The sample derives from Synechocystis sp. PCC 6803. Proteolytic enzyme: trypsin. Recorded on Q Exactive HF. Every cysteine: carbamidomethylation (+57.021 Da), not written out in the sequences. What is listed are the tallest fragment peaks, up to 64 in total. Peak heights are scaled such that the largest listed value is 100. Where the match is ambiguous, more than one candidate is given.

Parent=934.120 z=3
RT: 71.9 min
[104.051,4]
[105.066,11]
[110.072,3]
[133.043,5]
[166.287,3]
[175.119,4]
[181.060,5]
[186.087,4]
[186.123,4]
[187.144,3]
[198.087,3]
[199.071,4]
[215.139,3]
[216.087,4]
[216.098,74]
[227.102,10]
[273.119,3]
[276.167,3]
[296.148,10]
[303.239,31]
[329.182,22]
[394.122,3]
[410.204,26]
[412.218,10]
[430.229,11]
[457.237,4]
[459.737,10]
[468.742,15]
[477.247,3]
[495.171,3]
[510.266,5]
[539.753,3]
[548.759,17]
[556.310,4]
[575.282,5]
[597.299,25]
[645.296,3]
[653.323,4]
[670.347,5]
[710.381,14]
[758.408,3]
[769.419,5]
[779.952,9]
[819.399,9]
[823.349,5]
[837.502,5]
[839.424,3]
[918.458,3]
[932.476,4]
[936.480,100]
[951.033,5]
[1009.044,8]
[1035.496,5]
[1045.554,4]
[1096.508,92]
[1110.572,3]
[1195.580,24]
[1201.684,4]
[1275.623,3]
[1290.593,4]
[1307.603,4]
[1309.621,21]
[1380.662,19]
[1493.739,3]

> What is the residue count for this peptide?
A total of 25 residues.

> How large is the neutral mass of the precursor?
2799.338 Da, calculated as (m/z − 1.00728) × 3.

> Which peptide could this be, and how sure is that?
{"SQLTYDDIVNTGLANVCPEISSFTR": "firm"}

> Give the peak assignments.
936.480: y8, 1096.508: y9, 216.098: b2, 597.299: y5, 1195.580: y10, 329.182: b3, 1309.621: y11, 1380.662: y12, 548.759: y9^2+, 468.742: y8^2+, 710.381: y6, 430.229: b4, 412.218: b4-18, 227.102: internal PE, 459.737: y8-18^2+, 510.266: y4, 133.043: immonium C(cam), 1035.496: b9, 823.349: b7, 575.282: b5-18, 1307.603: b12, 1290.593: b12-17, 175.119: y1, 186.087: internal AN, 199.071: b2-17, 215.139: internal LT, 394.122: internal YDD, 1493.739: y13, 273.119: internal NTG, 495.171: internal TYDD, 918.458: y8-18, 839.424: y7, 276.167: y2, 198.087: b2-18, 539.753: y9-18^2+, 187.144: internal LT-28

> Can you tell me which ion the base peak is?
You are looking at y8 at m/z 936.480, which corresponds to the last 8 residues (PEISSFTR), charge 1+.

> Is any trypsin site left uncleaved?
Missed cleavages: none.

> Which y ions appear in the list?
y1, y2, y4, y5, y6, y7, y8, y9, y10, y11, y12 and y13.

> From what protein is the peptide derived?
Photosystem II extrinsic protein O (psbO, P10549), residues 32 to 56.